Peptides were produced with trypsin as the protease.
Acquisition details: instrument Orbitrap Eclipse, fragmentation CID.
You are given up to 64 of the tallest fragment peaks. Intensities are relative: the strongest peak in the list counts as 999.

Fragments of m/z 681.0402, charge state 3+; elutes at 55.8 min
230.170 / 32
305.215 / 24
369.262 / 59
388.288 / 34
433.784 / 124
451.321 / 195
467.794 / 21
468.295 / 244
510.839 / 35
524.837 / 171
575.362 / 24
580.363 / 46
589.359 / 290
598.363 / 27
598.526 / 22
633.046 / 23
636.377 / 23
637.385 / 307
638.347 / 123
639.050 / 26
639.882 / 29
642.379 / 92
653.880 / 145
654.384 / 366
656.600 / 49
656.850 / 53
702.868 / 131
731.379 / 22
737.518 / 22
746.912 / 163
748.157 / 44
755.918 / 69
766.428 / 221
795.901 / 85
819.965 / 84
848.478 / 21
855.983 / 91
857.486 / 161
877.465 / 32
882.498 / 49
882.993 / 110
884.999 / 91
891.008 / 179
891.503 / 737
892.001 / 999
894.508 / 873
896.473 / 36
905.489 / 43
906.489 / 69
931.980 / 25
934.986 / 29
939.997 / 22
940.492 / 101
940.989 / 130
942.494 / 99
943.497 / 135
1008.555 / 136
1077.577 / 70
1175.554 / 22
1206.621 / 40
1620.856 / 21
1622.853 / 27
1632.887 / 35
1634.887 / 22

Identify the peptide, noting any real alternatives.
[TMTpro]-K[TMTpro]ES[Phospho]LEEGEK[TMTpro] (confidence 0.99)

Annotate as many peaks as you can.
305.22: intact tag, 369.26: b(1)++, 433.78: b(2)++, 451.32: y(1), 468.30: b(3)-H3PO4++, 524.84: b(4)-H3PO4++, 580.36: y(2), 589.36: b(5)-H3PO4++, 637.39: y(3), 638.35: b(5)++, 653.88: b(6)-H3PO4++, 702.87: b(6)++, 731.38: b(7)++, 737.52: b(1), 746.91: b(8)-H3PO4++, 766.43: y(4), 795.90: b(8)++, 877.47: y(5)-H2O, 1008.56: y(6), 1077.58: y(7)-H3PO4, 1175.55: y(7), 1206.62: y(8)-H3PO4